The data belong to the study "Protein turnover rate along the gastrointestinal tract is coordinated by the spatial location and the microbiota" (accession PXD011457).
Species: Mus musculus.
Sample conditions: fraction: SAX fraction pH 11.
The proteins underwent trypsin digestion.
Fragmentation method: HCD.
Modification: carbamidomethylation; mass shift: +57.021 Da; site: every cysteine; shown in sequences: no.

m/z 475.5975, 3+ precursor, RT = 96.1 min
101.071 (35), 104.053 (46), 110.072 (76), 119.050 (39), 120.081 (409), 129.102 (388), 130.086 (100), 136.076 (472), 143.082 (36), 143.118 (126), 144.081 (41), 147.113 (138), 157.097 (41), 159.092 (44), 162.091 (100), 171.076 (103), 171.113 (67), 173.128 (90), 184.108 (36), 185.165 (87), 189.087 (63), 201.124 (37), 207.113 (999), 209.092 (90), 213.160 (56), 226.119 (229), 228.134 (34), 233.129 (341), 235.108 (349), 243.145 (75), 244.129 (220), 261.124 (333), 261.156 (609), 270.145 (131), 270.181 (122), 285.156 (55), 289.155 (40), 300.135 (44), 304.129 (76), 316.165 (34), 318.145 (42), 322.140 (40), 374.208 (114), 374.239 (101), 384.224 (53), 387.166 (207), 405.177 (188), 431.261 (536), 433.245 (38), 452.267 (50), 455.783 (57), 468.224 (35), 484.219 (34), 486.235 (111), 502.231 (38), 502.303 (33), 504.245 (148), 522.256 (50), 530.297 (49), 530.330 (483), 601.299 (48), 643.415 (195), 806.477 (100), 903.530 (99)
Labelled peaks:
ion	m/z
a2	207.113
y2	261.156
y4	431.261
y5	530.330
immonium Y	136.076
immonium F	120.081
y1-H2O	129.102
b2	235.108
internal-PY-CO	233.129
internal-PY	261.124
y2-NH3	244.129
y6	643.415
b4-H2O	405.177
b5-H2O	504.245
y1	147.113
internal-GI-CO	143.118
internal-IVG	270.181
internal-PYI	374.208
internal-ST-H2O	171.076
y3	374.239
y7	806.477
y1-NH3	130.086
y8	903.530
internal-TV-CO	173.128
internal-IV-CO	185.165
b3-H2O	304.129
y2-H2O	243.145
internal-GI	171.113
internal-ST	189.087
internal-IV	213.160
internal-GIN	285.156
internal-VGIN	384.224
b5	522.256
y8²⁺	452.267
internal-PYIVG	530.297
b6-H2O	601.299
internal-VG	157.097
b3	322.140
internal-YIVG	433.245
internal-TV	201.124
internal-IN	228.134
ID: SFSTVPYIVGINK
Confidence: 0.99
Chemical formula: C67H105N15O19
Precursor mass error: -0.3 ppm
Explained intensity: 83%
Bonds covered: 10 of 12
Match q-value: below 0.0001
Protein: Carboxylesterase 1D (Ces1d, Q8VCT4)
Protein positions: 339-351
Residues whose order the peaks leave open: S1-F2, T4-V5